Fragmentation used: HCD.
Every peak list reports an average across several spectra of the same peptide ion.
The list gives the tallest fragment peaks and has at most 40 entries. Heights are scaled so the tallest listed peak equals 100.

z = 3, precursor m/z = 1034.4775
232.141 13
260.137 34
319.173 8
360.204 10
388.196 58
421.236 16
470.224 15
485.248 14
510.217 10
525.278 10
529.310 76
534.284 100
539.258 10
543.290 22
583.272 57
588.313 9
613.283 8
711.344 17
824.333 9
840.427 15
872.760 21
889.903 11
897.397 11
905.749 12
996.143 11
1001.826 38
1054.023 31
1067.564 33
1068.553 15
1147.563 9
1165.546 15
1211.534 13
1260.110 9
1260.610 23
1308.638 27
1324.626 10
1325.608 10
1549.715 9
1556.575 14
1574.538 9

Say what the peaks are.
y_10-98^2	534.284
y_5	529.310
b_2	388.196
y_10^2	583.272
precursor-98^3	1001.826
b_1	260.137
y_10-98	1067.564
y_20-98^2	1054.023
y_25-98^2	1308.638
y_24-98^2 isotope	1260.610
b_5	711.344
y_8-98^2	421.236
y_16-98^2	840.427
y_10	1165.546
y_8^2	470.224
y_10-98 isotope	1068.553
b_3	485.248
b_10	1211.534
y_2	232.141
int PPEAD	510.217
b_11 isotope	1325.608
a_2	360.204
b_11	1324.626
y_24-98^2	1260.110
y_3	319.173
int PLEASD	613.283

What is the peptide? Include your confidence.
(itraq4)-DQPPEADGQELPLEASDPESRS(ph)PLSGR
ID confidence: 85%
Runners-up: (itraq4)-DQPPEADGQELPLEASDPES(ph)RSPLSGR (prob. 15%)
Localization is not certain.

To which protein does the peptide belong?
Calcium/calmodulin-dependent protein kinase kinase 2 (Camkk2, Q8C078), residues 70 to 96.